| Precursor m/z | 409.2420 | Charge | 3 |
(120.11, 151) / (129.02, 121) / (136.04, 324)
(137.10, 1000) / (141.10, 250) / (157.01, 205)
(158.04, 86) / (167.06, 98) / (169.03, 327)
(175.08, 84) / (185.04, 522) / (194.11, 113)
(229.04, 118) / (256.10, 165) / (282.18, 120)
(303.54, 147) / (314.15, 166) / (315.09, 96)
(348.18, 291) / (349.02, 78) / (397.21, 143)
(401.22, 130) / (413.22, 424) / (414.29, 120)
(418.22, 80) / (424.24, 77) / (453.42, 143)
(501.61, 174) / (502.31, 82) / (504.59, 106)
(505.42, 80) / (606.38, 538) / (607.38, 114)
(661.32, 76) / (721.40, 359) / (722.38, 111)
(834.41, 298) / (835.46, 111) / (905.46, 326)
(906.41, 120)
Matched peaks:
y1-18: 167.06
y1: 185.04
y5(2+): 303.54
y2: 314.15
b10(3+): 348.18
y3: 413.22
y3 M+1: 414.29
y7(2+): 418.22
y8(2+): 453.42
y9(2+): 501.61
y5: 606.38
y5 M+1: 607.38
y6: 721.40
y6 M+1: 722.38
y7: 834.41
y7 M+1: 835.46
y8: 905.46
y8 M+1: 906.41
Peptide call: K(+8)SPALDGK(+8)VER(+10)
Est. probability: 99%
Calculated mass: 1224.7037 Da
Precursor error: +0.4 ppm
Explained intensity: 51%
Bond coverage: 8 of 10
Precursor neutral mass: 1224.704 Da

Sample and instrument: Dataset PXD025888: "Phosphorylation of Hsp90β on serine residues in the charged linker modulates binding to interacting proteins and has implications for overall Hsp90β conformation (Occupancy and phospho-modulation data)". In terms of species, the sample is from Homo sapiens. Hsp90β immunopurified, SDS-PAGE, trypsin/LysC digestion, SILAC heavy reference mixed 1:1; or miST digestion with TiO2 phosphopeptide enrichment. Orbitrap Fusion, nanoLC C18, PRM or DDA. The experiment used Orbitrap Fusion as its mass spectrometer. Fragments were measured at unit resolution, so match them within 0.5 m/z.